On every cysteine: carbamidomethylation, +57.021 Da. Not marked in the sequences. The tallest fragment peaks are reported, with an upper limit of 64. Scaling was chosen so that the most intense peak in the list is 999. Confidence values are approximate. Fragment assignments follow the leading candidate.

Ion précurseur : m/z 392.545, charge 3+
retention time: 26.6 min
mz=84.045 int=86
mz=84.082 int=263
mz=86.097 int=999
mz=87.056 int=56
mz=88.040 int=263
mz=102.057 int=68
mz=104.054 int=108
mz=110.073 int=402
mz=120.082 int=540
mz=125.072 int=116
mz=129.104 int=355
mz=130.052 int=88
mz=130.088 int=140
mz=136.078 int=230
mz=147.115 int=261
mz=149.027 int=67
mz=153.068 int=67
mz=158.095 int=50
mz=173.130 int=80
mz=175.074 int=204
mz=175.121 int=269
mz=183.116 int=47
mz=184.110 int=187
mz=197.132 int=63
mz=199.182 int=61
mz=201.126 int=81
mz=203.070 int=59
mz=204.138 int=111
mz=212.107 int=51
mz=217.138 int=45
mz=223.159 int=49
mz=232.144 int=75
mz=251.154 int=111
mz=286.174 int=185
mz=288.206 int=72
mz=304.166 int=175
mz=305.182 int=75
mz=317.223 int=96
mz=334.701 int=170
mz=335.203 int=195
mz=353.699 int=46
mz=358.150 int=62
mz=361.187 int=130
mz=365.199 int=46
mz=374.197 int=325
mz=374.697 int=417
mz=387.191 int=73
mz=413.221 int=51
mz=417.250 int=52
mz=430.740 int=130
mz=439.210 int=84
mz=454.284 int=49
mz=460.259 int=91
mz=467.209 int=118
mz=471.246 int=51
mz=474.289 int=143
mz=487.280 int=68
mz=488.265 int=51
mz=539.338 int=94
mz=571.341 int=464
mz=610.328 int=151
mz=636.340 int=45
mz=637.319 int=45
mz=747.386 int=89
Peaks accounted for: y1 +K at 147.115; y3 +SA at 305.182; y6 +GTF at 610.328; y7 +H at 747.386; y7^2 at 374.197; y8^2 +L at 430.740; y9^2 +L at 487.280; b2 +DS at 203.070; y1-18 at 129.104; y1-17 at 130.088; y2-17 at 201.126; a1 at 88.040; a2 at 175.074; imm(K-17) at 84.082; imm(L/I) at 86.097; imm(H) at 110.073; imm(F) at 120.082
Likeliest peptide: DSLLHGTFSAK [0.99]
Chemical formula: C52H82N14O17
Monoisotopic mass: 1174.5982 Da
Matched intensity: 46%
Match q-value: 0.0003
Precursor neutral mass: 1174.613 Da
Peptide ends: one end was not made by the enzyme
Residues the ladder does not order: D1-S2, G6-F8, S9-A10

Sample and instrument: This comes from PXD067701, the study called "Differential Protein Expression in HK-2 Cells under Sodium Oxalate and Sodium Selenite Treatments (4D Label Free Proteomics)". Taxonomy: Homo sapiens. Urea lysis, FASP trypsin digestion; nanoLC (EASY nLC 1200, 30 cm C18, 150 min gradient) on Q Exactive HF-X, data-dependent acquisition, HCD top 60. Recorded for this sample: strain: HK-2; material: cells. The protein sample was treated with trypsin for digestion. Fragmentation mode: HCD.